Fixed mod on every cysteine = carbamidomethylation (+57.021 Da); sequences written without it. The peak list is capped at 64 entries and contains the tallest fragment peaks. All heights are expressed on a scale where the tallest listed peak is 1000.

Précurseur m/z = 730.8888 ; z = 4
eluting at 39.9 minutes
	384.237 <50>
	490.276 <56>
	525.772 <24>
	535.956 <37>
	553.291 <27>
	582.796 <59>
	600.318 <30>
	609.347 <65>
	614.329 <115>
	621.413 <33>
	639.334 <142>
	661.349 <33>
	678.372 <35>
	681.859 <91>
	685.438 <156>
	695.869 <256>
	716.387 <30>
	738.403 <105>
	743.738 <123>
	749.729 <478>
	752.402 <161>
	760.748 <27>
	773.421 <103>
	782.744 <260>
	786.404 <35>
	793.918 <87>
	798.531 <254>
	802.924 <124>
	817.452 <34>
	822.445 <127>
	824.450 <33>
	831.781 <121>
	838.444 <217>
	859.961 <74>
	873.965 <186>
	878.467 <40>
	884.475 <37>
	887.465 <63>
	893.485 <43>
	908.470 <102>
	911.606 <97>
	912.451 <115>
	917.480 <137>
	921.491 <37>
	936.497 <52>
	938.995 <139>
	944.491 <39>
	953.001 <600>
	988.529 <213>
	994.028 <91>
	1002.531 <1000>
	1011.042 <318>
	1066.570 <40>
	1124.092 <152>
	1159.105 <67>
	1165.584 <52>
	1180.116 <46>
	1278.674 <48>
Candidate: ERETLRNTLNYLTAASAVKDVFPSQP (prob. 90%)
Mods: none
Elemental formula: C128H206N36O42
Theoretical neutral mass: 2919.5090 Da
Source protein: ATP-dependent protease La (LON) domain protein (LCP1, Q9FXH3)
Protein's organism: Arabidopsis thaliana
Peaks accounted for: 1002.53 (b18++), 953.00 (b17++), 749.73 (b20+++), 782.74 (b21+++), 695.87 (b11++), 838.44 (b14++), 873.97 (b15++), 752.40 (b12++), 1124.09 (b20++), 917.48 (y8), 802.92 (b13++), 831.78 (b22+++), 614.33 (b10++), 908.47 (b16-H2O++), 994.03 (b18-NH3++), 793.92 (b13-H2O++), 384.24 (internal-LRN), 1066.57 (b19++), 944.49 (b17-NH3++)

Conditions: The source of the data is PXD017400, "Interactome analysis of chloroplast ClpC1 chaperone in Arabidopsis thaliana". Sampled organism(s): Arabidopsis thaliana. Conditions of this sample: material: rosette leaf, StrepTactin affinity eluate. The peptides come from proteins digested with trypsin. Analysis was carried out on Q Exactive.